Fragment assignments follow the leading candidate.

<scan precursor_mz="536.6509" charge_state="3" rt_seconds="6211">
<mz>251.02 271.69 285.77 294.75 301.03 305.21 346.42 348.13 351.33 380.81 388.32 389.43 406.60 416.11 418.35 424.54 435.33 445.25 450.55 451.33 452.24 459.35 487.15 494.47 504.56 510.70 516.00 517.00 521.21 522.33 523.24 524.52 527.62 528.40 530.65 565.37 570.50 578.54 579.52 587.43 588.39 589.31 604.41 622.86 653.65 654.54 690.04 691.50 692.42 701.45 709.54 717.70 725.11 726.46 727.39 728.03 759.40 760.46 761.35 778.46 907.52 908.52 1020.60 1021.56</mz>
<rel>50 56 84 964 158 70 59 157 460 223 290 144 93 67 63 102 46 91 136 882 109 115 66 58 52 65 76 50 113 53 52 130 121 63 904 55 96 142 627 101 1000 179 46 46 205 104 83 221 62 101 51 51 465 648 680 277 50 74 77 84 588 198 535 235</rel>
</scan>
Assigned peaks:
| m/z | ion |
|---|---|
| 294.75 | y2^2+ |
| 351.33 | y3^2+ |
| 380.81 | b4-H2O^2+ |
| 418.35 | b1 |
| 445.25 | b5-H2O^2+ |
| 451.33 | y1 |
| 452.24 | y1 13C |
| 459.35 | y5^2+ |
| 516.00 | y6^2+ |
| 530.65 | p-H2O^3+ |
| 579.52 | b7^2+ |
| 588.39 | y2 |
| 589.31 | y2 13C |
| 691.50 | b3 |
| 692.42 | b3 13C |
| 701.45 | y3 |
| 760.46 | b4-H2O |
| 778.46 | b4 |
| 907.52 | b5 |
| 908.52 | b5 13C |
| 1020.60 | b6 |
| 1021.56 | b6 13C |
Peptide matches:
  (+304.21)-LC(+57.02)LSEIHK(+304.21): 99%
Modifications: a TMTpro tag on the N-terminus, carbamidomethylation on C2 and a TMTpro tag on K8 | Chemical formula: C59[13C]14H124N14[15N]4O19S | Calculated mass: 1606.9362 Da | Share of listed intensity explained: 59% | Bonds covered: 7 of 7 | Observed mass: 1606.931 Da | Stretches of unproven order: none

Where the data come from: The biological material was derived from Homo sapiens. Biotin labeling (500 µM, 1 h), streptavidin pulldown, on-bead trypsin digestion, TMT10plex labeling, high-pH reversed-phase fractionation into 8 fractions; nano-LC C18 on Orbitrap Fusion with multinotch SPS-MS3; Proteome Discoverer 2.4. Conditions of this sample: strain: HEK293A; material: cells; extract: streptavidin pulldown of biotinylated proteins; multiplexed conditions: Galphaq(Q209L)-TurboID, Galphaq(wild type)-TurboID, TurboID-CaaX control. The digestion used trypsin. Mass spectrometer: Orbitrap Fusion. Fragmentation method: CID. Fragment tolerance: 0.5 m/z.